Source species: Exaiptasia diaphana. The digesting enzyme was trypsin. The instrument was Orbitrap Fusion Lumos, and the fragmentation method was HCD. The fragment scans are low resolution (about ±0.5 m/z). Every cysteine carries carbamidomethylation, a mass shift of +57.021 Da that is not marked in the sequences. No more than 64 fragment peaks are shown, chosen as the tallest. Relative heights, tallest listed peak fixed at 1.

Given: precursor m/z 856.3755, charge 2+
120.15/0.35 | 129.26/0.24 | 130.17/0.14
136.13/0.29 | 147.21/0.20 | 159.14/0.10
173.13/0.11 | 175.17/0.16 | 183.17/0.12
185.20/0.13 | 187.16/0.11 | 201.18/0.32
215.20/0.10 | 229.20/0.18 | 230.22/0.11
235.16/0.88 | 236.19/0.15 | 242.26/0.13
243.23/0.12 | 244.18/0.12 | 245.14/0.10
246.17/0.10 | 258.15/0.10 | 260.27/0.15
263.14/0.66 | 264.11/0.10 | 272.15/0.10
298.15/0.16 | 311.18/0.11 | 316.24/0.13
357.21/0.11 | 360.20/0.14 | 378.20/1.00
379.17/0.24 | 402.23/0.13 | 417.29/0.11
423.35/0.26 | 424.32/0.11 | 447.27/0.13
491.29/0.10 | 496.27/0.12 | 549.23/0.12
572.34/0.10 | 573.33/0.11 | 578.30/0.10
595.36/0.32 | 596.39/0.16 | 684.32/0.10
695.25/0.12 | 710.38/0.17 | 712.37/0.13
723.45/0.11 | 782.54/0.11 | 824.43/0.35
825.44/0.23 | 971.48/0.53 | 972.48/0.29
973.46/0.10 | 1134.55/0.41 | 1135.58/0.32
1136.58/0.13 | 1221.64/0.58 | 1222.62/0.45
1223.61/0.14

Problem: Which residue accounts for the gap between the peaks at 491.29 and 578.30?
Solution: The separation is 87.01, consistent with serine (S) at residue mass 87.03.

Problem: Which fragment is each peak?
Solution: 120.15 imm F, 136.13 imm Y, 147.21 y1, 235.16 a2, 242.26 y2-H2O, 260.27 y2, 263.14 b2, 360.20 b3-H2O, 378.20 b3, 379.17 b3 isotope, 423.35 y3, 491.29 b4, 578.30 b5, 595.36 y5, 596.39 y5 isotope, 710.38 y6, 824.43 y7, 825.44 y7 isotope, 971.48 y8, 972.48 y8 isotope, 1134.55 y9, 1135.58 y9 isotope, 1221.64 y10, 1222.62 y10 isotope

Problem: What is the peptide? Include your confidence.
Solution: DFDLSYFNDGDYIK (prob. 99%)

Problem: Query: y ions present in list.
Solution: y1, y2, y3, y5, y6, y7, y8, y9 and y10.

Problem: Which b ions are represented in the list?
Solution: b2, b3, b4 and b5.

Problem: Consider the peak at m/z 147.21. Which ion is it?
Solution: The peak at m/z 147.21 is y1: the last residue (K), charge 1+.

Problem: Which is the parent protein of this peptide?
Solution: Alpha-1,4 glucan phosphorylase (A0A913WUM0), residues 255 to 268.